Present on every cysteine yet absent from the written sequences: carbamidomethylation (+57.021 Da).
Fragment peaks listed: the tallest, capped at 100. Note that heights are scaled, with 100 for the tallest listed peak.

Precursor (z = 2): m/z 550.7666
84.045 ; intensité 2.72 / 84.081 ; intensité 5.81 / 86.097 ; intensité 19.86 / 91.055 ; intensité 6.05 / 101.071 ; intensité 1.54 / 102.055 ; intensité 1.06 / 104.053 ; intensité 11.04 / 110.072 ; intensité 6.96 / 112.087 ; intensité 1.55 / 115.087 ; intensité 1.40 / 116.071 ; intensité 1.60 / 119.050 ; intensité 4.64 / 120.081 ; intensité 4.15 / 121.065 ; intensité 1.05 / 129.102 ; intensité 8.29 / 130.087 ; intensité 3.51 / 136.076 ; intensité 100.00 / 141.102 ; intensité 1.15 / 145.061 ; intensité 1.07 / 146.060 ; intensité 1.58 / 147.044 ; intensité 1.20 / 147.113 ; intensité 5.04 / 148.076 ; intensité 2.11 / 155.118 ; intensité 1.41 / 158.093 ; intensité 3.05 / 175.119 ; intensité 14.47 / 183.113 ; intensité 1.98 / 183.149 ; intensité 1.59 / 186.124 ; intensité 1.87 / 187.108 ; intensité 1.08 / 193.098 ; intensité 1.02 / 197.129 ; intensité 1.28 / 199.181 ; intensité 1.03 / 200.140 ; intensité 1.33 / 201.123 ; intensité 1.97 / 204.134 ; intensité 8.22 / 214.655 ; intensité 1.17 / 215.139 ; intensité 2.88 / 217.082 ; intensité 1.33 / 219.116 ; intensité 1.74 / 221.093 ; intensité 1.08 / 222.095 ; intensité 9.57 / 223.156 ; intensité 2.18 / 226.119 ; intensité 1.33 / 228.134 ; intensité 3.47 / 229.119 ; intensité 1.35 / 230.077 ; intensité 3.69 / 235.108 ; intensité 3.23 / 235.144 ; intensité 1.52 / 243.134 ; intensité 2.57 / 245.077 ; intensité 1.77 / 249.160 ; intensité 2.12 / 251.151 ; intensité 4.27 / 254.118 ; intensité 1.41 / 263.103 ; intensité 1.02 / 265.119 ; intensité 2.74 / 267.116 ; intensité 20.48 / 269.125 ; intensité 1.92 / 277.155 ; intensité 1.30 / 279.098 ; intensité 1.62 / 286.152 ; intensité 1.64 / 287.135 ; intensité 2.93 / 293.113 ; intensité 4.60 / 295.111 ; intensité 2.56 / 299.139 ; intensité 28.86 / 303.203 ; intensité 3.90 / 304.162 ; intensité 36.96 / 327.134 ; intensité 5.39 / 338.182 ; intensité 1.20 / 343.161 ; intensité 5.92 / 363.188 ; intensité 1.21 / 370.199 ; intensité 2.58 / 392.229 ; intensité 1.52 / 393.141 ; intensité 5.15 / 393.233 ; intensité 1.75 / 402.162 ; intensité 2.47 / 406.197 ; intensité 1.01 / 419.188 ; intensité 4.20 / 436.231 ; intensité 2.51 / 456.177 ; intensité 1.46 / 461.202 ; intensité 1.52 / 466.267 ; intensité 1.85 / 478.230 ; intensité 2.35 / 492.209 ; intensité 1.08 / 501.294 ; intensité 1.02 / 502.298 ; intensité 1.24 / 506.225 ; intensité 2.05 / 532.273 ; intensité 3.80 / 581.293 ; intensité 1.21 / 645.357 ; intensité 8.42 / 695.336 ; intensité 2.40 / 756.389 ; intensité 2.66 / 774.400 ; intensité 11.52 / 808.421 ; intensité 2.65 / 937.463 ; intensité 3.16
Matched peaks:
* 136.08 = immonium Y
* 304.16 = y_2
* 299.14 = a_2
* 86.10 = immonium L/I
* 175.12 = y_1
* 774.40 = y_6
* 645.36 = y_5
* 327.13 = b_2
* 293.11 = internal YE
* 419.19 = y_3
* 532.27 = y_4
* 937.46 = y_7
* 158.09 = y_1-NH3
* 287.14 = y_2-NH3
* 215.14 = internal EL-CO
* 265.12 = internal YE-CO
* 84.05 = immonium E-H2O
* 756.39 = y_6-H2O
* 243.13 = internal EL
* 402.16 = y_3-NH3
* 201.12 = internal ID-CO
* 245.08 = internal DE
* 286.15 = y_2-H2O
* 112.09 = immonium R-NH3
* 456.18 = b_3
* 229.12 = internal ID
* 217.08 = internal DE-CO
* 102.06 = immonium E
* 406.20 = internal YEL
Assignment: YYELIDER (prob. 99%)
Modified residues: none
Theoretical neutral mass: 1099.5186 Da
Precursor mass error: +0.1 ppm
Explained intensity: 58%
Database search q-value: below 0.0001

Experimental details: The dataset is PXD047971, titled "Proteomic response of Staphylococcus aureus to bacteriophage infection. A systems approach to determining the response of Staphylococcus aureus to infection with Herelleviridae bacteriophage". This sample is of Staphylococcus aureus origin. Experimental condition: strain: SA191REV (sequence type 239); material: cells; medium: LB. The protease used was trypsin. Instrument | Q Exactive HF.